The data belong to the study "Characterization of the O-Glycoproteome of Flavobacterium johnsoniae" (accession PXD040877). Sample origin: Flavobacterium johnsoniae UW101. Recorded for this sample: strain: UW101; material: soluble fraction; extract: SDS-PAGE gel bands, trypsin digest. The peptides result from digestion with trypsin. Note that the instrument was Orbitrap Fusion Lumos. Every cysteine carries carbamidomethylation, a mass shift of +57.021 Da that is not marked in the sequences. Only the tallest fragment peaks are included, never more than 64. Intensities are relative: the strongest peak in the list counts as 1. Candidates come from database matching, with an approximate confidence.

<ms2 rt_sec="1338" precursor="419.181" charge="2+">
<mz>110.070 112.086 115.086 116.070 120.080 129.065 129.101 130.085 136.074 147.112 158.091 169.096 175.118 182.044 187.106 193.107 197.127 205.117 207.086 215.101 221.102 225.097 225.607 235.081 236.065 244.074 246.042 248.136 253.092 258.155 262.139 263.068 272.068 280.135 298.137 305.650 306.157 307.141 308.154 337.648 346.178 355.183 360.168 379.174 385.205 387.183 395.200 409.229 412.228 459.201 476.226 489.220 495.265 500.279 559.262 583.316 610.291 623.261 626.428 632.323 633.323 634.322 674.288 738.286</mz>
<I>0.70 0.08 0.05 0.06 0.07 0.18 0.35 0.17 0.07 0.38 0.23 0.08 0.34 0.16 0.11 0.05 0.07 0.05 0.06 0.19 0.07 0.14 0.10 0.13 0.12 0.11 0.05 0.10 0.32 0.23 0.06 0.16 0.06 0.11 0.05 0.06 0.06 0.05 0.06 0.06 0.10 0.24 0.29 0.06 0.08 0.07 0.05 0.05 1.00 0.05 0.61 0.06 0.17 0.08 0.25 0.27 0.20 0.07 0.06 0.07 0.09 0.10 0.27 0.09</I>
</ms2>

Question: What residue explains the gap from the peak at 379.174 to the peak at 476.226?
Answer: It works out to 97.052, which fits proline (P) (residue mass 97.053).

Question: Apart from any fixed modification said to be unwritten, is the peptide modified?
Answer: Yes, namely oxidation on M3 and oxidation on M6.

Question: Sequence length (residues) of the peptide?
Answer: Residues: 7.

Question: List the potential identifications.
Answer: VDM[Oxidation]PGM[Oxidation]R [near certain]

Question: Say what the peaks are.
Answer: y1 = 175.118, y3 = 379.174, y4 = 476.226, y5 = 623.261, y6 = 738.286, b2 = 215.101, y1-17 = 158.091, y2-64 = 258.155, y4-64 = 412.228, y4-17 = 459.201, y5-64 = 559.262, y6-64 = 674.288, b3-64 = 298.137, a2 = 187.106, precursor-64^2+ = 387.183, imm. R-17 = 112.086